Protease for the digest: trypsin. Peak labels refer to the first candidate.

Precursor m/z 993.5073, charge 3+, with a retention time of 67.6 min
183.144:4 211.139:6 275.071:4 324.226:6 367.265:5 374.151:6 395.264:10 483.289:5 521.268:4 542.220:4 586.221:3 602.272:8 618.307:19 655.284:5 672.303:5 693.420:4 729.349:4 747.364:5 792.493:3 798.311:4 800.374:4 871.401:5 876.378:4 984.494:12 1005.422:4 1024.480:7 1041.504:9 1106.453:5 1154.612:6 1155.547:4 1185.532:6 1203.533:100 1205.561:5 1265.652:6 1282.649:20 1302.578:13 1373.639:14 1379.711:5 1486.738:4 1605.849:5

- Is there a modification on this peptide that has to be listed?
  Yes. Present: carbamidomethylation on C2.

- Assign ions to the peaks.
  618.307  y(6)
747.364  y(7)
876.378  y(8)
1005.422  y(9)
1203.533  y(11)
602.272  y(11)(2+)
1373.639  y(13)
1486.738  y(14)
374.151  b(3)
672.303  b(6)
800.374  b(7)
871.401  b(8)
984.494  b(9)
1041.504  b(10)
1154.612  b(11)
1282.649  b(12)
1379.711  b(13)
1605.849  b(15)
729.349  y(7)-18
1185.532  y(11)-18
655.284  b(6)-17
1024.480  b(10)-17
1265.652  b(12)-17
324.226  internal PLL
395.264  internal PLLA

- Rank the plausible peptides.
  NC[Carbamidomethyl]VGQLQALGLQPLLAVPTEEEPDSTAK 99%

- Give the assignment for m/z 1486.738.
  Ion: y(14). m/z: 1486.738. Corresponds to the last 14 residues (LAVPTEEEPDSTAK), charge 1+.

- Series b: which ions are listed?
  b3, b6, b7, b8, b9, b10, b11, b12, b13 and b15.